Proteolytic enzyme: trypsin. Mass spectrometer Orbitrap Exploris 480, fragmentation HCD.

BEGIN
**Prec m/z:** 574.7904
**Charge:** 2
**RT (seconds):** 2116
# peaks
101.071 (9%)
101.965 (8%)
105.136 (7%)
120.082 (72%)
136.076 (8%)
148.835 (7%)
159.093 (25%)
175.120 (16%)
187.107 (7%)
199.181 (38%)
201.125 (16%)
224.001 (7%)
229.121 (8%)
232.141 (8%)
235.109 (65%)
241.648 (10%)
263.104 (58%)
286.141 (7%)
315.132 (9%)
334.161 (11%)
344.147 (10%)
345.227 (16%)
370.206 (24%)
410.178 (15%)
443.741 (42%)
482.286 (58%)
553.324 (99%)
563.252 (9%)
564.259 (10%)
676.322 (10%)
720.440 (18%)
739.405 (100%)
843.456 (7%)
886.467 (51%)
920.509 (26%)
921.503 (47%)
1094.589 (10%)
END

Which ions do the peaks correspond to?
y1 (175.120); y2 (232.141); y3 (345.227); y4 (482.286); y4 2+ (241.648); y5 (553.324); y6 (739.405); y6 2+ (370.206); y7 (886.467); y7 2+ (443.741); b2 (263.104); b3 (410.178); a2 (235.109); Imm-F (120.082); Imm-W (159.093)

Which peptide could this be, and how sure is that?
DFFWAHLGR
Estimated confidence: confident
Lower-ranked matches: nothing close

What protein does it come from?
asparagine synthase (glutamine-hydrolyzing) (asnB, A0A4P6I624, Solidesulfovibrio carbinolicus), residues 443 to 451.

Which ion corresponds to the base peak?
m/z 739.405 = y6; the last 6 residues (WAHLGR), charge 1+.